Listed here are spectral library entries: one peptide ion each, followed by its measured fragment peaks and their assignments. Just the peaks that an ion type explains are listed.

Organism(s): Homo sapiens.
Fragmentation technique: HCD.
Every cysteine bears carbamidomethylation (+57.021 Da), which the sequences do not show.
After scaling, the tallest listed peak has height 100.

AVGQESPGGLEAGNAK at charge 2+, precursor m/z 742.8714
143.12 16 a2+
171.11 15 b2+
186.09 17 internal GQ
315.13 10 internal GQE
356.19 6 b4+
389.22 11 y4+
402.16 5 internal GQES
457.24 10 y10++
460.25 12 y5+
485.24 7 b5+
554.26 5 b6-H2O+
572.27 5 b6+
589.30 8 y6+
649.31 6 y14-NH3++
759.40 5 y8+
816.42 11 y9+
896.45 7 b10+
913.47 100 y10+
1000.51 47 y11+
1111.54 9 y12-H2O+
1129.54 42 y12+
1314.63 13 y14+
Match confidence: near certain, 99%

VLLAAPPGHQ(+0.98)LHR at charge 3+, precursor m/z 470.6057
110.07 32 immonium H
141.10 17 internal AP-CO
157.13 14 internal LA-CO
169.10 11 internal AP
175.12 24 y1+
185.13 36 internal LA
185.16 100 a2+
199.18 12 internal LL-CO
213.16 64 b2+
227.18 8 internal LL
256.17 10 internal LAA
298.21 7 internal LLA
346.19 8 y5++
423.22 51 y7++
507.27 23 y9++
542.79 8 y10++
554.30 6 y4+
599.33 10 y11++
748.39 11 y6+
845.44 65 y7+
942.49 30 y8+
Match confidence: near certain, 99%